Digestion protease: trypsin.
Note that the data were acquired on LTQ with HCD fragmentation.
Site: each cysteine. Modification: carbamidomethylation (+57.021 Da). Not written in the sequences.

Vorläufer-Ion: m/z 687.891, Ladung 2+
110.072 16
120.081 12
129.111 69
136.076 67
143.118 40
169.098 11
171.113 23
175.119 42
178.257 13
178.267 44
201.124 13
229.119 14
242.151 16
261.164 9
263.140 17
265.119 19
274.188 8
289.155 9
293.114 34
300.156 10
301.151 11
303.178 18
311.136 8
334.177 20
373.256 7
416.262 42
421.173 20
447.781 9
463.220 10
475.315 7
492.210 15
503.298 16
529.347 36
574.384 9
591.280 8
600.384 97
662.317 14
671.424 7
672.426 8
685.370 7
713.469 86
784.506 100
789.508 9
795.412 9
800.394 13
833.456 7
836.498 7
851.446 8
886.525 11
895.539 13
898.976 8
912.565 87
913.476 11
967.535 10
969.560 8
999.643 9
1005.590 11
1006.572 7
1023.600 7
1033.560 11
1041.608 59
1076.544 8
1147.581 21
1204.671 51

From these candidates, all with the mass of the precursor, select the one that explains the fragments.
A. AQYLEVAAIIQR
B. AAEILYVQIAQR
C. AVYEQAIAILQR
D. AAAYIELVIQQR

Final answer: C, AVYEQAIAILQR. Totals of matched b and y ions: 6 for A, 2 for B, 15 for C and 2 for D.

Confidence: 0.99
Fragment matches: Y immonium at 136.076, a2 at 143.118, b2 at 171.113, y1 at 175.119, int(LQ) at 242.151, int(VY) at 263.140, int(YE-28) at 265.119, int(YE) at 293.114, y2 at 303.178, b3 at 334.177, y3 at 416.262, int(YEQ) at 421.173, b4 at 463.220, int(YEQA) at 492.210, y4 at 529.347, b5 at 591.280, y5 at 600.384, b6 at 662.317, y6 at 713.469, y7 at 784.506, y8-17 at 895.539, y8 at 912.565, y9-18 at 1023.600, y9 at 1041.608, y10 at 1204.671